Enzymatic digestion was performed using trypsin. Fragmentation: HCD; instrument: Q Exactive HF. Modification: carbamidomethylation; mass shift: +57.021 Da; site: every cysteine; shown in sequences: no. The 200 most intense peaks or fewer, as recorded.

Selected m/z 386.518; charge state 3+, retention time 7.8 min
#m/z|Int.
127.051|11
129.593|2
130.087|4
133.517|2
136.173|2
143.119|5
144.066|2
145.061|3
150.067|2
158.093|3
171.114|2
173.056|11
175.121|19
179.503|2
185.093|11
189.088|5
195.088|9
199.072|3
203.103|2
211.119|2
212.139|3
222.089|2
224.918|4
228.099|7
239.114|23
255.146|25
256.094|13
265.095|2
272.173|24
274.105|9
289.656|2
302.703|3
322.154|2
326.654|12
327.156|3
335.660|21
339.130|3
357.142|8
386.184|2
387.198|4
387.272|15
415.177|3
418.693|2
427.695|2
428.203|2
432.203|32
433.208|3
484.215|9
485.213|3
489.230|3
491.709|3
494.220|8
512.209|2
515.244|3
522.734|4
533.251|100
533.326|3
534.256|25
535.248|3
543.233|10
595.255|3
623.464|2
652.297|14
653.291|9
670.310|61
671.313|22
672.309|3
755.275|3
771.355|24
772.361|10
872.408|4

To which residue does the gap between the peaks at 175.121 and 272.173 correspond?
The gap equals 97.052 and corresponds to proline (P), which has a residue mass of 97.053.

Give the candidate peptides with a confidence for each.
LGDTTHTCPR
How sure: confident

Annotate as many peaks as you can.
  533.25 y4
  670.31 y5
  432.20 y3
  255.15 y2-NH3
  534.26 y4 isotope
  272.17 y2
  771.36 y6
  239.11 internal-TH
  671.31 y5 isotope
  335.66 y5++
  175.12 y1
  652.30 y5-H2O
  256.09 internal-GDT-H2O
  326.65 y5-H2O++
  173.06 internal-GD
  185.09 internal-TT-H2O
  772.36 y6 isotope
  274.11 internal-GDT
  653.29 y5-NH3
  494.22 y8++
  143.12 a2
  522.73 y9++
  872.41 y7
  485.21 y8-H2O++
  158.09 y1-NH3
  515.24 y4-H2O
  145.06 internal-GD-CO
  327.16 y5-H2O++ isotope
  415.18 y3-NH3
  433.21 y3 isotope
  211.12 internal-TH-CO
  203.10 internal-TT
  171.11 b2

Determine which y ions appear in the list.
y1, y2, y3, y4, y5, y6, y7, y8 and y9.

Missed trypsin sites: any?
Zero missed sites.

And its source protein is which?
Immunoglobulin heavy constant gamma 3 (IGHG3, P01860), residues 104 to 113.